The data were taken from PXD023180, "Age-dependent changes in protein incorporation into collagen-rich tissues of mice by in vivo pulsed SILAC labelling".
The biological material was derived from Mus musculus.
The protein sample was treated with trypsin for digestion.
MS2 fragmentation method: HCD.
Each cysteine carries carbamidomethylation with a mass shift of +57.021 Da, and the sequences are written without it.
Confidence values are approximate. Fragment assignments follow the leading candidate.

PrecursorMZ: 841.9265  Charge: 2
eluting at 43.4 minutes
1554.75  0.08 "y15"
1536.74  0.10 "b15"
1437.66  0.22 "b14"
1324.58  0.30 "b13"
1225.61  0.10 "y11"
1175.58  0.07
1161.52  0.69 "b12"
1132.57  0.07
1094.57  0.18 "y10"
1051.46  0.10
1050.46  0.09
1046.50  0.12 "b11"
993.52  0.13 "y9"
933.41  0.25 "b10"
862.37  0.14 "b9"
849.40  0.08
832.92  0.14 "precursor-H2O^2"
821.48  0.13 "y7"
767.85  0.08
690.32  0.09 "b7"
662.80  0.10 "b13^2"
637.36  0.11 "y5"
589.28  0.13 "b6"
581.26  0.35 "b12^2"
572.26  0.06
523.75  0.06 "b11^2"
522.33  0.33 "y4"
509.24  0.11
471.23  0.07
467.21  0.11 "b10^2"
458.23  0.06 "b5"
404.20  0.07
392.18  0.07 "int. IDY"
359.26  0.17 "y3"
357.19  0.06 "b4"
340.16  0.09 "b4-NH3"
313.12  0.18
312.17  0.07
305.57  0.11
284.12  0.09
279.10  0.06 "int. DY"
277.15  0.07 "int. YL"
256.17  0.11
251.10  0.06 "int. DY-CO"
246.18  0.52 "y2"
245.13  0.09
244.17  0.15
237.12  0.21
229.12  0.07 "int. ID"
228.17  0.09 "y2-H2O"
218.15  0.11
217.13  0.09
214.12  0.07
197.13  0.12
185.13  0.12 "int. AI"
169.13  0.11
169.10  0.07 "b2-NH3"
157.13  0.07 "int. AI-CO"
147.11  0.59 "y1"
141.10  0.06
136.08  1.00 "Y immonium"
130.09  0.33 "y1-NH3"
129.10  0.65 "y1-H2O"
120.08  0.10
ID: KGGNTMTGDAIDYLVK (0.99)
Modifications: none | Calculated monoisotopic mass: 1681.8345 Da | Precursor error: +2.3 ppm | Matched intensity: 76% | Protein: Collagen alpha-1(XII) chain (Col12a1, Q60847) | Residues: 213-228 | Taxon: Mus musculus | Termini: one end was not made by the enzyme